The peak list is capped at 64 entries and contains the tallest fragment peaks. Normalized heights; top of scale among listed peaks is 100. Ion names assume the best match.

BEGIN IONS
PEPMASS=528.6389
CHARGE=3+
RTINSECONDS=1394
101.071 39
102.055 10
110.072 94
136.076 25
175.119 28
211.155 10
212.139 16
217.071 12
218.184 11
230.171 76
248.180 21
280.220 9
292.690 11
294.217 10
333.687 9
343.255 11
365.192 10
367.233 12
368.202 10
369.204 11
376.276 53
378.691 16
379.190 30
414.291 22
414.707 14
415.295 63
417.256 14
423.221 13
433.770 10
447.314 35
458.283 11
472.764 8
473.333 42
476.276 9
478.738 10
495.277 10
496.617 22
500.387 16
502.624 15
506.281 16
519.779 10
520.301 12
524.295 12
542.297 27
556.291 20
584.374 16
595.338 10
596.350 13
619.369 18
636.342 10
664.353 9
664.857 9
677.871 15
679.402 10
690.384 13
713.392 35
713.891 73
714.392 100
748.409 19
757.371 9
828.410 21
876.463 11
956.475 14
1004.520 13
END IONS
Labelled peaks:
mz,ion
376.276,y1
473.333,y2
690.384,y4
294.217,b1^2
476.276,b4^2
556.291,b5^2
230.171,cleaved tag
Match: (+229.16)-K(+229.16)C(+57.02)FGC(+57.02)PK(+229.16), 90%
Modified residues: a TMT 6/10/11-plex tag on the N-terminus, a TMT 6/10/11-plex tag on K1, carbamidomethylation on C2, carbamidomethylation on C5 and a TMT 6/10/11-plex tag on K7
Chemical formula: C62[13C]12H121N14[15N]3O16S2
Theoretical neutral mass: 1582.8932 Da
Intensity explained: 16%
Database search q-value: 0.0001
Residues whose order the peaks leave open: C2-F3

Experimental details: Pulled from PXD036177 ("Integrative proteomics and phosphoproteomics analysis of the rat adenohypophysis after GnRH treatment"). The sample was obtained from Rattus norvegicus. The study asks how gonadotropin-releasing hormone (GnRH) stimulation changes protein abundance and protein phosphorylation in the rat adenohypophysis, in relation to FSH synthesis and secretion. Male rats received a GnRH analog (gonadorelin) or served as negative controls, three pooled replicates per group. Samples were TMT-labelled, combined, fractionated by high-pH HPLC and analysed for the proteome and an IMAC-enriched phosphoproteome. Recorded for this sample: material: adenohypophysis; multiplexed conditions: negative control and GnRH (gonadorelin) treated. Protease: trypsin. Instrument: Q Exactive HF (fragmentation by HCD).